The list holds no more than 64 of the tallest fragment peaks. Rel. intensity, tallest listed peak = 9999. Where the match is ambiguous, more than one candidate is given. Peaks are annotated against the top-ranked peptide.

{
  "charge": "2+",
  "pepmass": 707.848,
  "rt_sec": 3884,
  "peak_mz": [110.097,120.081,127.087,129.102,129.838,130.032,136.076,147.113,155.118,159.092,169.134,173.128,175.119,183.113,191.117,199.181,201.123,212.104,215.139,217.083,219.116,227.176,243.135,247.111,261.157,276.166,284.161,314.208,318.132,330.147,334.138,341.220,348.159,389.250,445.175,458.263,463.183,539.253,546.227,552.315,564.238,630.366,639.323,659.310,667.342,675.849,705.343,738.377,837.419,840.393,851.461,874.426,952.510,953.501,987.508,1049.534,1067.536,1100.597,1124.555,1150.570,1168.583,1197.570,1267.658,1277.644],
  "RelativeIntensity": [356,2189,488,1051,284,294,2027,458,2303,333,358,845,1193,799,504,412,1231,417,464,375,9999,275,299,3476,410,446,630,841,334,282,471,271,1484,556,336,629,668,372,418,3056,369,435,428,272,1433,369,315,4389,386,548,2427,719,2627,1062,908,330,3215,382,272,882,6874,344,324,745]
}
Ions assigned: 175.119 y1+ +R; 276.166 y2+ +T; 389.250 y3+ +L; 552.315 y4+ +Y; 667.342 y5+ +D; 738.377 y6+ +A; 851.461 y7+ +I; 952.510 y8+ +T; 1067.536 y9+ +D; 1168.583 y10+ +T; 1267.658 y11+ +V; 247.111 b2+ +M(ox)V; 348.159 b3+ +T; 463.183 b4+ +D; 564.238 b5+ +T; 1049.534 y9-H2O+; 1150.570 y10-H2O+; 183.113 b2-CH4SO+; 284.161 b3-CH4SO+; 330.147 b3-H2O+; 445.175 b4-H2O+; 546.227 b5-H2O+; 659.310 b6-H2O+; 219.116 a2+; 675.849 parent-CH4SO++; 173.128 VT-CO internal; 201.123 VT internal; 215.139 TI internal; 217.083 TD internal; 318.132 TDT internal; 136.076 Imm-Y
Peptide call: M(ox)VTDTIADYLTR
Certainty: high, 99%
Other candidates: none found
Mods: oxidation on M1; Explained intensity: 73%; Cleavages seen: 11 of 11; Observed mass: 1413.681 Da; Residues whose order the peaks leave open: none

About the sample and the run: This sample is of Maribacter sp. MAR_2009_72 origin. The sample: strain: MAR_2009_72 (DSM 29384); material: cells; medium: HaHa_100V with 0.3 g/L casamino acids; treatment: galactose; dose: 2 g/L; time: harvest at OD600 0.25. Peptides were generated by digestion with trypsin. Instrument = Q Exactive HF; fragmentation = HCD.